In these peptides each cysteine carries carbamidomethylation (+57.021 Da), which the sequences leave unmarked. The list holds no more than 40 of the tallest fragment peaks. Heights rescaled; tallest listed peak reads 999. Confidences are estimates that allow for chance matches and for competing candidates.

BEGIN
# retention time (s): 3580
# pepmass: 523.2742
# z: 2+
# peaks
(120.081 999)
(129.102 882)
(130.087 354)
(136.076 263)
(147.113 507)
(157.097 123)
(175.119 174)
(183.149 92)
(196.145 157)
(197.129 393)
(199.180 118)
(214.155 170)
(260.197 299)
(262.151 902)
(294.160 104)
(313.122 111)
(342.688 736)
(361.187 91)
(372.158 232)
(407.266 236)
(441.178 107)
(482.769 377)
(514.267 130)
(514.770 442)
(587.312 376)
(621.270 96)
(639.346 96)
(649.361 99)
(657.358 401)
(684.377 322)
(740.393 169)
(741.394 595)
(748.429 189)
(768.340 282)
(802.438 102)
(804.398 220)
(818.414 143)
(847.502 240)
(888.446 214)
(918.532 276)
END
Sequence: QLM[+15.9949]SYFLK (prob. 99%)
Modifications: oxidation on M3 | Chemical formula: C49H76N10O13S | Mass error: +2.3 ppm | Bonds covered: 5 of 7 | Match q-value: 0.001 | Protein match: Uncharacterized protein (CG2164, Q8IMJ2) | Taxon: Drosophila melanogaster | Order taken from the database: Q1-L2, S4-Y5
Peak assignments: 120.081 [imm. F], 129.102 [y1-H2O], 130.087 [y1-NH3], 136.076 [imm. Y], 147.113 [y1], 214.155 [a2], 260.197 [y2], 361.187 [a3], 372.158 [b3-NH3], 407.266 [y3], 514.267 [parent-H2O 2+], 621.270 [b5-H2O], 639.346 [y5-H2O], 657.358 [y5], 740.393 [y6-CH4SO], 768.340 [b6-H2O], 804.398 [y6]

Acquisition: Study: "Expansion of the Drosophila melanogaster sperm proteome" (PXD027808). Taxonomy: Drosophila melanogaster. Recorded for this sample: strain: w1118; material: sperm from seminal vesicles; time: 7 days old; medium: cornmeal medium. Protein cleavage by trypsin. The instrument in this experiment was Q Exactive.